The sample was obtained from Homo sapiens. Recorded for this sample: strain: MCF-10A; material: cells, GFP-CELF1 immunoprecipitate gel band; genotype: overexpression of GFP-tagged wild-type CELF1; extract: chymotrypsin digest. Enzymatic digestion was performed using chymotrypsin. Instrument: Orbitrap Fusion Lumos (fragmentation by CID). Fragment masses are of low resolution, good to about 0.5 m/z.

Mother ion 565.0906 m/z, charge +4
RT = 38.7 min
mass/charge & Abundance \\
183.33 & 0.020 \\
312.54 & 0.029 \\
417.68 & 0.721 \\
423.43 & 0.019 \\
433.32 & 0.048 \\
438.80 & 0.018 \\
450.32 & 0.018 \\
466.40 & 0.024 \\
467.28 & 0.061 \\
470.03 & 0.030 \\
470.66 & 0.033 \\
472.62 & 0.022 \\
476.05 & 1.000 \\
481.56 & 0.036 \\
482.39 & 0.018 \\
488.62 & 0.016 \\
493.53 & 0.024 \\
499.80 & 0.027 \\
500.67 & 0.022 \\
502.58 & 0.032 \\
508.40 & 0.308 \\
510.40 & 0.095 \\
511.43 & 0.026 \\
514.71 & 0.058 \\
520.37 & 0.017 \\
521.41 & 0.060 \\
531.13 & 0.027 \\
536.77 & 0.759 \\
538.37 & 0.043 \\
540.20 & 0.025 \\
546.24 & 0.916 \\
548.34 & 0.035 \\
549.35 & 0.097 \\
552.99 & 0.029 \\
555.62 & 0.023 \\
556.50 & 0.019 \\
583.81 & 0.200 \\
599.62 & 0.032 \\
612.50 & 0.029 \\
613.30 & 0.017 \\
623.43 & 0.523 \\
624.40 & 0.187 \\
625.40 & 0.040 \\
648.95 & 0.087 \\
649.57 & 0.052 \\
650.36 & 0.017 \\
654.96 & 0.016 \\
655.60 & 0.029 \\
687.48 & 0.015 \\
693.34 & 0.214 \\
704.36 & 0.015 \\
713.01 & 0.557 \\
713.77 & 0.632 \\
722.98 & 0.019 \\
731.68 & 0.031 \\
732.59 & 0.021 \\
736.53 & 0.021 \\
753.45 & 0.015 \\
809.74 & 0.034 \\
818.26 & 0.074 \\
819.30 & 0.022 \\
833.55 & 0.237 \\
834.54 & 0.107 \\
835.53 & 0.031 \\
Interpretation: KAKKKELEEIVQPIISKLY
Chance of being right: 99%
Not ruled out: none
Chemical formula: C105H181N25O29
Matched intensity: 52%
Backbone bonds with an ion: 6 of 18
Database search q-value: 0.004
Organism: Homo sapiens
Fragment ions: 417.68 (y7++) | 476.05 (b12+++) | 508.40 (b13+++) | 510.40 (y4+) | 511.43 (y4+ iso1) | 583.81 (b15+++) | 599.62 (b10++) | 623.43 (y5+) | 624.40 (y5+ iso1) | 648.95 (b11++) | 713.01 (b12++) | 736.53 (y6+) | 818.26 (b14++) | 833.55 (y7+) | 834.54 (y7+ iso1)